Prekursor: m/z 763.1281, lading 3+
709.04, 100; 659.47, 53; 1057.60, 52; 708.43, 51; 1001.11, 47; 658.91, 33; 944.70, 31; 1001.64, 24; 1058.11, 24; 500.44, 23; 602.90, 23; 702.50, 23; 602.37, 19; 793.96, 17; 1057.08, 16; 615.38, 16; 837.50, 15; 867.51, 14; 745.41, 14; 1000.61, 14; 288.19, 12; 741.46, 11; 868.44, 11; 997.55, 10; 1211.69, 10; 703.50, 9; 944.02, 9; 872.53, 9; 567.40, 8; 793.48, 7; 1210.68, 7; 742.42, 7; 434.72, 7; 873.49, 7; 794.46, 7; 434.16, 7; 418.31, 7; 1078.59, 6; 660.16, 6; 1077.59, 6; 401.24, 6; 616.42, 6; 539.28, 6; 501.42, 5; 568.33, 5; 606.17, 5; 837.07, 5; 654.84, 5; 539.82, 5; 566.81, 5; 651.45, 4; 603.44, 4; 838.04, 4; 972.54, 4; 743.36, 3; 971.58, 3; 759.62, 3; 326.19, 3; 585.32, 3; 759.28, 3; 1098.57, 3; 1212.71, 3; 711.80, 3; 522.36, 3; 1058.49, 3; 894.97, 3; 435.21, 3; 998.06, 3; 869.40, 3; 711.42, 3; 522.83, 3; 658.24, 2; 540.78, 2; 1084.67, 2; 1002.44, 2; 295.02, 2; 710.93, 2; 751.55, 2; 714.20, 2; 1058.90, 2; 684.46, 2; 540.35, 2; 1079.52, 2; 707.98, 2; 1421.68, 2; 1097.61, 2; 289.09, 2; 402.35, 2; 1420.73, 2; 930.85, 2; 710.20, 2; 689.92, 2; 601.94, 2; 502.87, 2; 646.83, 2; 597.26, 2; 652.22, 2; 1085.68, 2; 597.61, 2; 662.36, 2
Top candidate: (+304.21)-LPFAGLTGAALVLGSDVLLR (confidence 90%)
PTMs: a TMTpro tag on the N-terminus | Calculated mass: 2286.3636 Da | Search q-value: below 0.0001 | From protein: Ferric hydroxamate ABC transporter, permease component FhuB (KY5_0691c, A0A291Q1W7) | Species: Streptomyces formicae | Stretches of unproven order: P2-F3, A4-A10, L13-G14
Peak identities:
y2	288.19
y3	401.24
y3 13C	402.35
b1	418.31
y4	500.44
y4 13C	501.42
b10 2+	602.37
y5	615.38
y5 13C	616.42
b11 2+	658.91
b3	662.36
y6	702.50
y6 13C	703.50
b12 2+	708.43
y7-H2O	741.46
b14 2+	793.96
b15 2+	837.50
y8	872.53
b17 2+	944.02
y9	971.58
b18 2+	1000.61
b19 2+	1057.60
y10	1084.67
y10 13C	1085.68

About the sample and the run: The sample is from Streptomyces formicae. Digestion of the proteins employed trypsin. The mass spectrometer used was Orbitrap Eclipse, with CID as the fragmentation method. Expect fragment mass errors of up to 0.5 m/z.